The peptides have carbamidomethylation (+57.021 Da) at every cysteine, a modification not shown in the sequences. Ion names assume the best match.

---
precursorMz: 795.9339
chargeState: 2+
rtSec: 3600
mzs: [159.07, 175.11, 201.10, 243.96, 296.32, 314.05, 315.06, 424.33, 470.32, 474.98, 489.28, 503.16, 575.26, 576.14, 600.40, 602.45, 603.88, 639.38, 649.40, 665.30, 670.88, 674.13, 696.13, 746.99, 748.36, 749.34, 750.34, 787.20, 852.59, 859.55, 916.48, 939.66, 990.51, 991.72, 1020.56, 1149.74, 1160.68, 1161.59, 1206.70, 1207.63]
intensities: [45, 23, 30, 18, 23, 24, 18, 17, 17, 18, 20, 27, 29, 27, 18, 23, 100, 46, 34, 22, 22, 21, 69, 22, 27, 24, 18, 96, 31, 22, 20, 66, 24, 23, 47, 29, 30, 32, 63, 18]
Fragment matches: 175.11 -> y1 +R; 503.16 -> y4 +EQA; 602.45 -> y5 +V; 852.59 -> y7 +HL; 939.66 -> y8 +S; 470.32 -> y8 2+; 1149.74 -> y10 +PI; 575.26 -> y10 2+; 1206.70 -> y11 +G; 603.88 -> y11 2+; 639.38 -> y12 2+ +A; 696.13 -> y13 2+ +L; 201.10 -> b2 +EA; 314.05 -> b3 +L; 296.32 -> b3-H2O; 424.33 -> b5-H2O; 787.20 -> precursor-H2O 2+; 1207.63 -> y11 13C
Candidates:
1) EALAGPISHLVEQAR 99%
Monoisotopic mass: 1589.8526 Da
Matched intensity: 57%
Backbone bonds with an ion: 9 of 14
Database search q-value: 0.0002
Order taken from the database: E1-A2, P6-I7, H9-L10, E12-A14

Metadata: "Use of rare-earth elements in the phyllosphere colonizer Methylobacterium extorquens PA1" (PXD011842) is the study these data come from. Biological source: Methylorubrum extorquens PA1. The sample: strain: PA1; material: bacterial cells. Proteolytic enzyme: trypsin. The instrument in this experiment was Orbitrap Fusion; ions were fragmented by HCD. Expect fragment mass errors of up to 0.5 m/z.